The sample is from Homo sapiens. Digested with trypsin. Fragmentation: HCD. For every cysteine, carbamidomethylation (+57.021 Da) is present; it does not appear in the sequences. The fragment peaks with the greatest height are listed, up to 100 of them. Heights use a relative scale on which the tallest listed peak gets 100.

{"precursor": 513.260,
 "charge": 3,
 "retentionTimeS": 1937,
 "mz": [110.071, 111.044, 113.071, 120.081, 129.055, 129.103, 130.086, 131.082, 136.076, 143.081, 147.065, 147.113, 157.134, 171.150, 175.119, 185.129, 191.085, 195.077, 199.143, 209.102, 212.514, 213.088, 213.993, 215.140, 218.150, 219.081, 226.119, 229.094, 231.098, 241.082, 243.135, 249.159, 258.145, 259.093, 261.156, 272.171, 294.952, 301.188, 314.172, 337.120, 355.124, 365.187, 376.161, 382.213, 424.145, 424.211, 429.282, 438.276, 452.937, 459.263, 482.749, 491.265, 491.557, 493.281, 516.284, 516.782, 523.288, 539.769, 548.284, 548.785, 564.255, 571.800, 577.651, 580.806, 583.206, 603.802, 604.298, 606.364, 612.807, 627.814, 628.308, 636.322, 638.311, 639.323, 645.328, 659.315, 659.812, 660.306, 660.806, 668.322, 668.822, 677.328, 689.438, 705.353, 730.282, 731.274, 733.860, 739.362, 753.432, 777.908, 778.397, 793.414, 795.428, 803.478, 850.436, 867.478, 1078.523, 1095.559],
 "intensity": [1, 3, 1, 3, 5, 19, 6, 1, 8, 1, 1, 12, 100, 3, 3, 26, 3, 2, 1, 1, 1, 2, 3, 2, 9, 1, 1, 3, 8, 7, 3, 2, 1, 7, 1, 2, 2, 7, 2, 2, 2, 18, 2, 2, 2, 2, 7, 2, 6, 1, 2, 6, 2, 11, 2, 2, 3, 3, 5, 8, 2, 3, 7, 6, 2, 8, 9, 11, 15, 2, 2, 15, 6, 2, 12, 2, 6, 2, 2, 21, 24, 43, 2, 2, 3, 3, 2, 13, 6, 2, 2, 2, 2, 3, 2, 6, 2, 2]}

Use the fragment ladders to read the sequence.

A neutral mass of 1536.758 Da follows from the precursor at m/z 513.260 with charge 3+.

From the C-terminus, the y series, with water plus one proton (19.018) as its origin:
y1 147.113: +128.095 = K
y2 218.150: +71.037 = A
y3 365.187: +147.037 = M(+15.99)
y4 493.281: +128.094 = K
y5 606.364: +113.083 = L/I
y6 753.432: +147.068 = F
y7 867.478: +114.046 = N
y9 1095.559: +228.081 = a gap, perhaps M + P, or N + N
Whole peptide (MH+) minus the last y ion: 442.21 = unidentified residues

With a proton (1.007) as the starting point, the b ladder from the N-terminus reads:
b2 185.129: +184.122 = a gap, perhaps A + L/I
b3 314.172: +129.043 = E

Across the two ladders, b 314.172 to the complement of y 1095.559: 129.04 = E

That gives [gap 184.122]EE[gap 228.081]NFLKM[Oxidation]AK; these steps do not settle the rest. Each L may be isoleucine.

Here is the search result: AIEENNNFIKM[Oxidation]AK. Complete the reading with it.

AI weighs 184.121, for the gap of 184.122.
NN weighs 228.086, for the gap of 228.081.
The whole peptide comes to 1536.761 Da, against 1536.758 measured.

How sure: almost certain
Explained peaks:
120.081,immonium F
129.103,y1-H2O
130.086,y1-NH3
147.113,y1
157.134,a2
185.129,b2
191.085,internal M[Oxidation]A-CO
215.140,internal IE-CO
218.150,y2
219.081,internal M[Oxidation]A
229.094,internal NN
231.098,internal EE-CO
241.082,internal EE-H2O
243.135,internal IE
259.093,internal EE
301.188,y3-CH4SO
314.172,b3
365.187,y3
376.161,internal NNF
429.282,y4-CH4SO
459.263,y8-CH4SO^2
482.749,y8-NH3^2
491.265,y8^2
493.281,y4
516.284,y9-CH4SO^2
516.782,y9-CH4SO^2 isotope
539.769,y9-NH3^2
548.284,y9^2
580.806,y10-CH4SO^2
603.802,y10-H2O^2
604.298,y10-NH3^2
606.364,y5
612.807,y10^2
645.328,y11-CH4SO^2
668.322,y11-H2O^2
668.822,y11-NH3^2
677.328,y11^2
689.438,y6-CH4SO
753.432,y6
803.478,y7-CH4SO
867.478,y7
1095.559,y9